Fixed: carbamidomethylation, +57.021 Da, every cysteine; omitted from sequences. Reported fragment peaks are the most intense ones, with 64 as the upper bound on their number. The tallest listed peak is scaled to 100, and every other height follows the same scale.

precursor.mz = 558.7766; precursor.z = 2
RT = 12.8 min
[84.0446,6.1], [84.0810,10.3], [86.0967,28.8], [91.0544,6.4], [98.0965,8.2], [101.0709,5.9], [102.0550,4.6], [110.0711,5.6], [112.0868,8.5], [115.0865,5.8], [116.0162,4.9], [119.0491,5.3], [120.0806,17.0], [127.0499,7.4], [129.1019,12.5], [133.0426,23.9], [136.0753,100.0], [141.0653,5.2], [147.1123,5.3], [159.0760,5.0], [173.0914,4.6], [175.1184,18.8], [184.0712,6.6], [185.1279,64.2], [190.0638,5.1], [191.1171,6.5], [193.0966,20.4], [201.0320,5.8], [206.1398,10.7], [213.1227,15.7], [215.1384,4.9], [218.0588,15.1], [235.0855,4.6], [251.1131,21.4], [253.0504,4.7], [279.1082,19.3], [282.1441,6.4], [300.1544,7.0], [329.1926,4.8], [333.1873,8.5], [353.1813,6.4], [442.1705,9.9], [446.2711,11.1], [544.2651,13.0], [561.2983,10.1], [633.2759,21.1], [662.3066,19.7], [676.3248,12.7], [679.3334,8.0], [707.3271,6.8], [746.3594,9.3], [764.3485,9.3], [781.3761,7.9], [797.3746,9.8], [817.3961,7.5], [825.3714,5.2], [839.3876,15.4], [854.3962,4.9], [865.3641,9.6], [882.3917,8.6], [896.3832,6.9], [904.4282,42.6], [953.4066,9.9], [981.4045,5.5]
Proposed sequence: (+26.02)-SVSALGSCGPR - 70%
What each peak is: 86.10 = L/I immonium | 112.09 = R-NH3 immonium | 133.04 = C(cam) immonium | 175.12 = y1 | 185.13 = a2 | 213.12 = b2 | 282.14 = b3-H2O | 300.15 = b3 | 329.19 = y3 | 353.18 = b4-H2O | 633.28 = y6 | 746.36 = y7 | 817.40 = y8 | 904.43 = y9

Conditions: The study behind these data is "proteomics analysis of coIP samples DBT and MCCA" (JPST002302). The sample comes from Mus musculus. enzyme=trypsin. Acquisition details: instrument Q Exactive, fragmentation HCD.